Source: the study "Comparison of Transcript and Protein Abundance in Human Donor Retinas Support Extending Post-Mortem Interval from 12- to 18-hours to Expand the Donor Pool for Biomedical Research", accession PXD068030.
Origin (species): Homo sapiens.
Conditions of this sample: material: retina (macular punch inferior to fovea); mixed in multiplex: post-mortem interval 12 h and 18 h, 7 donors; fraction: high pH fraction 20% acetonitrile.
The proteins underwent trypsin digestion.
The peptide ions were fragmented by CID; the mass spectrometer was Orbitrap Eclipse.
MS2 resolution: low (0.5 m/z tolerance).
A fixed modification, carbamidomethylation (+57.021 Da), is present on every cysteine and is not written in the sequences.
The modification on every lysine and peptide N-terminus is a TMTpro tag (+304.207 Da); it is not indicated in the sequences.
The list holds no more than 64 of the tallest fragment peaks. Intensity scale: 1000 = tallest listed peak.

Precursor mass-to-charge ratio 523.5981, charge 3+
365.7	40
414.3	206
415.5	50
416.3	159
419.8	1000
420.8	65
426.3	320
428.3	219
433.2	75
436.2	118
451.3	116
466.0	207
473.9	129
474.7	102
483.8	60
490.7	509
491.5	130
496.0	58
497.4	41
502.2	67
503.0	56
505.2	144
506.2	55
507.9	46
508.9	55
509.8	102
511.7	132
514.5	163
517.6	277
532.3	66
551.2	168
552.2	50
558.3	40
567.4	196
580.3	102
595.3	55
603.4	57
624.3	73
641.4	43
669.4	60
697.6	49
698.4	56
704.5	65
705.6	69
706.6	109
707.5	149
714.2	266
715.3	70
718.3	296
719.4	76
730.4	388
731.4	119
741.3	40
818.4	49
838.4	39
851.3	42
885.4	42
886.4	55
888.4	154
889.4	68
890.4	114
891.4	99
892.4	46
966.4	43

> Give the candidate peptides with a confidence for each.
QVADHYDNFR (confident)

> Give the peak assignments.
426.3 y6++ | 428.3 b5++ | 433.2 b1+ | 436.2 y3+ | 483.8 y7++ | 509.8 b6++ | 517.6 p-H2O+++ | 532.3 b2+ | 551.2 y4+ | 552.2 y4+ iso1 | 567.4 b7++ | 603.4 b3+ | 624.3 b8++ | 714.2 y5+ | 715.3 y5+ iso1 | 718.3 b4+ | 719.4 b4+ iso1 | 851.3 y6+ | 966.4 y7+

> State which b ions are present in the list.
b1, b2, b3, b4, b5, b6, b7 and b8.

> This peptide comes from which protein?
Methionine--tRNA ligase, mitochondrial (MARS2, Q96GW9), residues 459 to 468.

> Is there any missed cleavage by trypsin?
It has none.